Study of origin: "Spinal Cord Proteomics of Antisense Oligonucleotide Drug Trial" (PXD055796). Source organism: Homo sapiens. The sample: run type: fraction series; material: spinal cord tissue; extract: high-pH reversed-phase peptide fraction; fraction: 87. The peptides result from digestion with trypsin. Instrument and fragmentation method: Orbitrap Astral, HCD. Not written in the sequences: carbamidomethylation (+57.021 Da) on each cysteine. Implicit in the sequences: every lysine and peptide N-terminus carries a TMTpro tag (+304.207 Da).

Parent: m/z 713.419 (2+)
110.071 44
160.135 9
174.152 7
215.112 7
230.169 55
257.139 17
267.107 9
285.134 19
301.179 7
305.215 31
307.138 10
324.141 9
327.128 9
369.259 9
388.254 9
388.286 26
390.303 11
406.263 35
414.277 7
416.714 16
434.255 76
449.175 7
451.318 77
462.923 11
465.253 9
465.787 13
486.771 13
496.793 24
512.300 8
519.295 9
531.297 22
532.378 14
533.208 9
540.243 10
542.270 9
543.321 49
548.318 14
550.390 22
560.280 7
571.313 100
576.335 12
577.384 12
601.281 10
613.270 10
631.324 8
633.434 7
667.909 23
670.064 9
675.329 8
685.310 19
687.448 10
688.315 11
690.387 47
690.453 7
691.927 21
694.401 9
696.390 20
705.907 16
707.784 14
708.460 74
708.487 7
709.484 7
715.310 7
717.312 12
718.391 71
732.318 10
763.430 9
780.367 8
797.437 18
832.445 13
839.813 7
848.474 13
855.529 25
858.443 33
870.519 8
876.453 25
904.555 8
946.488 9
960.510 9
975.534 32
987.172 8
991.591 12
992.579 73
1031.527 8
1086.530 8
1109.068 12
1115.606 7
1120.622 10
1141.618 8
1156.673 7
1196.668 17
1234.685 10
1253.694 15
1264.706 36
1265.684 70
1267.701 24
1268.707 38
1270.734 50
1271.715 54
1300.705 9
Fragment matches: 451.318 = y1 +K, 550.390 = y2 +V, 708.460 = y4 +GT, 855.529 = y5 +F, 992.579 = y6 +H, 496.793 = y6 2+, 434.255 = b1 +E, 571.313 = b2 +H, 718.391 = b3 +F, 876.453 = b5 +GT, 975.534 = b6 +V, 532.378 = y2-H2O, 633.434 = y3-H2O, 690.453 = y4-H2O, 858.443 = b5-H2O, 406.263 = a1, 543.321 = a2, 690.387 = a3, 257.139 = internal HF-CO, 285.134 = internal HF, 110.071 = imm. H, 305.215 = cleaved tag
Sequence: EHFGTVK
Certainty: 95%
Other possibilities: none
Formula: C53[13C]14H106N12[15N]4O17; Share of listed intensity explained: 45%; Bond coverage: 5 of 6; Precursor neutral mass: 1424.823 Da